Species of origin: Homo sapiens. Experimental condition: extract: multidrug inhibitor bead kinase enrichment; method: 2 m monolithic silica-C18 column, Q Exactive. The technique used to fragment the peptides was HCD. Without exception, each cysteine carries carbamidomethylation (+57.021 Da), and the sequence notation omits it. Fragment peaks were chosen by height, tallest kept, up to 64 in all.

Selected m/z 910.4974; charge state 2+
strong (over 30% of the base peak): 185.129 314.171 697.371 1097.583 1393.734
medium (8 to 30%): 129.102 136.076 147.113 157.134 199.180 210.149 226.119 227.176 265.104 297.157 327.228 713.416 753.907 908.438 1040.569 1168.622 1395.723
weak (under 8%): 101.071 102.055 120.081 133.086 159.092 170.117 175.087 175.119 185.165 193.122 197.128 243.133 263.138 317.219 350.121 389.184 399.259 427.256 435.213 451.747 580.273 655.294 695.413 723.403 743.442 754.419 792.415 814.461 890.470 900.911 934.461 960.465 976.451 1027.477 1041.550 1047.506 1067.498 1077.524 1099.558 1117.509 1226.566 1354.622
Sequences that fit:
1. LAELPQAGPETPGLEGLK - 99%
Modifications: none; Elemental formula: C81H134N20O27; Calculated monoisotopic mass: 1818.9727 Da; Precursor error: +4.1 ppm; Backbone bonds with an ion: 10 of 17; Source protein: Receptor-interacting serine/threonine-protein kinase 3 (RIPK3, Q9Y572); Residues: 242-259; Species: Homo sapiens; Stretches of unproven order: L1-A2, P5-Q6, P9-E10, P12-E15, G16-L17
Assigned peaks: 101.071 immonium Q; 102.055 immonium E; 129.102 y(1)-H2O; 147.113 y(1); 157.134 a(2); 185.129 b(2); 226.119 PQ internal; 243.133 EL internal; 297.157 PQA internal; 314.171 b(3); 317.219 y(3); 399.259 a(4); 427.256 b(4); 580.273 PQAGPE internal; 695.413 y(7)-H2O; 697.371 y(14) 2+; 713.416 y(7); 723.403 b(7); 753.907 y(15) 2+; 814.461 y(8); 1040.569 y(10); 1097.583 y(11); 1168.622 y(12); 1393.734 y(14)